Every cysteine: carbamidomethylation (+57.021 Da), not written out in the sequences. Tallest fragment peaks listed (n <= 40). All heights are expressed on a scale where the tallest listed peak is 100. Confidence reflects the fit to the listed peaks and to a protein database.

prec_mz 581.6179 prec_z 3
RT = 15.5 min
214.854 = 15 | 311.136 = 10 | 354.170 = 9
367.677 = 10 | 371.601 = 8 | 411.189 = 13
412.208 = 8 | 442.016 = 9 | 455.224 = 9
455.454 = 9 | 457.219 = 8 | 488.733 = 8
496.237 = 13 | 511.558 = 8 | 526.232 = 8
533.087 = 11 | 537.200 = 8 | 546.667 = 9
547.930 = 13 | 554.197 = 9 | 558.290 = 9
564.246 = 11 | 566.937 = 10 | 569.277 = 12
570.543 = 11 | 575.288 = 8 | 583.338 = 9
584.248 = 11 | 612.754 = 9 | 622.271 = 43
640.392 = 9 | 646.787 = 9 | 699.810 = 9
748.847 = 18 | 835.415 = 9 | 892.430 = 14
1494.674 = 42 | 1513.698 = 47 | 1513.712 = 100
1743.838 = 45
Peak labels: 311.136 is y(6)++; 367.677 is y(7)++; 496.237 is b(9)-H2O++; 547.930 is y(15)+++; 564.246 is y(5)+; 622.271 is int(PHCNI); 699.810 is y(13)-H2O++; 748.847 is y(14)-NH3++; 835.415 is y(8)+; 892.430 is y(9)+; 1513.698 is y(14)+; 1513.712 is b(14)-NH3+
Suggested sequence: TKPHCNIGTIGHVDHG (confidence 0.70); other (confidence 0.30)

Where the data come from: Sample source (organism): Caulobacter vibrioides NA1000. Periplasmic/OM extraction with Zwittergent, FASP digestion with trypsin or trypsin/Glu-C, nanoElute C18 column, timsTOF Pro PASEF, Mascot search. Conditions of this sample: strain: NA1000; medium: PYE. The protein sample was treated with trypsin for digestion. Acquired on timsTOF Pro.